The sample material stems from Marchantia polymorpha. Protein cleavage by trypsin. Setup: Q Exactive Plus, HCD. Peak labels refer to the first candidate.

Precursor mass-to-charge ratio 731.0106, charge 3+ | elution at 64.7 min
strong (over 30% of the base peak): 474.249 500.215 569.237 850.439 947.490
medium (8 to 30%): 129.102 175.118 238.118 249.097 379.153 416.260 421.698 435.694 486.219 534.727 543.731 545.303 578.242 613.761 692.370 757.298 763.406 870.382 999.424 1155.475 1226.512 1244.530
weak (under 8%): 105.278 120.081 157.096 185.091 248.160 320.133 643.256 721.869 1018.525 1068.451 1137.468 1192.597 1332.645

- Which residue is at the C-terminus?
  That is arginine (R).

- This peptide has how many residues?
  20 residues long.

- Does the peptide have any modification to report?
  Yes. What should be reported: cyclisation to pyroglutamate on the N-terminus.

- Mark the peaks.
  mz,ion
175.118,y1
416.260,y3
545.303,y4
692.370,y5
763.406,y6
850.439,y7
947.490,y8
474.249,y8(2+)
1018.525,y9
1192.597,y11
249.097,b2
320.133,b3
643.256,b6
757.298,b7
379.153,b7(2+)
870.382,b8
435.694,b8(2+)
999.424,b9
500.215,b9(2+)
543.731,b10(2+)
1244.530,b12
1068.451,b10-H2O
534.727,b10-H2O(2+)
1155.475,b11-H2O
578.242,b11-H2O(2+)
1226.512,b12-H2O
613.761,b12-H2O(2+)
157.096,internal PS-CO
185.091,internal PS
120.081,imm. F

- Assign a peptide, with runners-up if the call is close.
  #1 (pyro)-QHAGEHNLESSAPSAFELQR, 99%

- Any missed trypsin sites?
  There are none.

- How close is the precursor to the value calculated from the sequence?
  +0.4 ppm, based on a calculated m/z of 731.0103.